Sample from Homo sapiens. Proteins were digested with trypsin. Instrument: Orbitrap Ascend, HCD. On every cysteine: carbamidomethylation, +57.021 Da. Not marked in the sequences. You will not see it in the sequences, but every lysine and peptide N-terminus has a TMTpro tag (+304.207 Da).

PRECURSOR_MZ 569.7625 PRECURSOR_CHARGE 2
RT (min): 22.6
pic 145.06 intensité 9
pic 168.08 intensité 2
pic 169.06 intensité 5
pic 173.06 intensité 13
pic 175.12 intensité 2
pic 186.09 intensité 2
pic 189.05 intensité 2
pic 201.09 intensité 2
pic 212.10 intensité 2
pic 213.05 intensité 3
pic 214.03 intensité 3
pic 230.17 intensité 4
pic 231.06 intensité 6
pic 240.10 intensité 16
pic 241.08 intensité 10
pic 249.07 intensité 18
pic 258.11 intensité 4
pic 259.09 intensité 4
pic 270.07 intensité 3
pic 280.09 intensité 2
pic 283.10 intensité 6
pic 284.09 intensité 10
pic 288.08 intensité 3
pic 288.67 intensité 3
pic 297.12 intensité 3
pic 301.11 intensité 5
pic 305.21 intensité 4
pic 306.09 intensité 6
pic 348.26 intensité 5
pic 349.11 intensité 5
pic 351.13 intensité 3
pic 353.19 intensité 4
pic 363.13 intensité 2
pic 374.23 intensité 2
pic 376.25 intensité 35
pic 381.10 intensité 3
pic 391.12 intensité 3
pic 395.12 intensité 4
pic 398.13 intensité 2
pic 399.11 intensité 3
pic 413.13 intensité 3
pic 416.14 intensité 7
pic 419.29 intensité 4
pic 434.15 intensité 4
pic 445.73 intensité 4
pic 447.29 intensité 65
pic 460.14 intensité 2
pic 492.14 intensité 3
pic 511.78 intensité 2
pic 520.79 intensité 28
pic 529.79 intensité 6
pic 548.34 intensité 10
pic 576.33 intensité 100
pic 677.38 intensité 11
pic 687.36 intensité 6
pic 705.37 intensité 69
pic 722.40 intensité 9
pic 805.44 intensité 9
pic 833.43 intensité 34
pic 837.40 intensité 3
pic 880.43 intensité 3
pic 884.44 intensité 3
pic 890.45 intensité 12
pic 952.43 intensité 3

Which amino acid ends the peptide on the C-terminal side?
D, that is, aspartate.

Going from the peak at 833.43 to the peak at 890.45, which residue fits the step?
A gap of 57.02 fits glycine (G), residue mass 57.02.

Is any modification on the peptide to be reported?
Nope.

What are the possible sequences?
AAEEQGDD 0.99

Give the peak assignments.
145.06 int. GD-CO; 173.06 int. GD; 186.09 int. QG; 201.09 int. AE; 231.06 y2-H2O; 240.10 int. EQ-H2O; 241.08 int. EE-H2O; 249.07 y2; 258.11 int. EQ; 259.09 int. EE; 288.08 y3-H2O; 301.11 int. QGD; 305.21 whole tag; 306.09 y3; 348.26 a1; 376.25 b1; 416.14 y4-H2O; 419.29 a2; 434.15 y4; 447.29 b2; 548.34 a3; 576.33 b3; 677.38 a4; 687.36 b4-H2O; 705.37 b4; 805.44 a5; 833.43 b5; 890.45 b6

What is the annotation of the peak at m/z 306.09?
Peak m/z 306.09 -> y3: the last 3 residues (GDD), charge 1+.

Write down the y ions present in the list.
y2, y3 and y4.